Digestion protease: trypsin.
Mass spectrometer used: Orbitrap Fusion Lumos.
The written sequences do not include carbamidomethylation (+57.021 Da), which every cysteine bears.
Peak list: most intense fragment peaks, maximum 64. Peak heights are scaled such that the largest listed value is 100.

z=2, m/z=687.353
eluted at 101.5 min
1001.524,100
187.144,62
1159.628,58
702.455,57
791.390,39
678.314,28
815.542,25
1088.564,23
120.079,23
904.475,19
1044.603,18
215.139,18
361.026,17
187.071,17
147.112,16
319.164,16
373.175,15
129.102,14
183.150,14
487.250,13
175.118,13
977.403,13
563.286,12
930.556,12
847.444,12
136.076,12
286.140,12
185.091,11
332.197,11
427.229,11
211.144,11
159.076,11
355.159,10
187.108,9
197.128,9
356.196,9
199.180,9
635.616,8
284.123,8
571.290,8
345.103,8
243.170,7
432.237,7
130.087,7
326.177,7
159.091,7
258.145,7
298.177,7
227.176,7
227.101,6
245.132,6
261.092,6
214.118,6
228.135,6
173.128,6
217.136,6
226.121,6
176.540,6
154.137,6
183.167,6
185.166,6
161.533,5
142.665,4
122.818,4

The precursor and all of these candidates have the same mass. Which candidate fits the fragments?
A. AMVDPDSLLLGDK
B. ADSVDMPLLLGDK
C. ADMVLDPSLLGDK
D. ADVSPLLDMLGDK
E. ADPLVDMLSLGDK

Option D.

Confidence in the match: 99%
Peak identities:
y9	1001.524
y7	791.390
y6	678.314
y10	1088.564
y8	904.475
b2	187.071
y1	147.112
y3	319.164
b4	373.175
y1-H2O	129.102
y5	563.286
b3	286.140
a2	159.076
b4-H2O	355.159
y4	432.237
y1-NH3	130.087
a3	258.145
internal SPL	298.177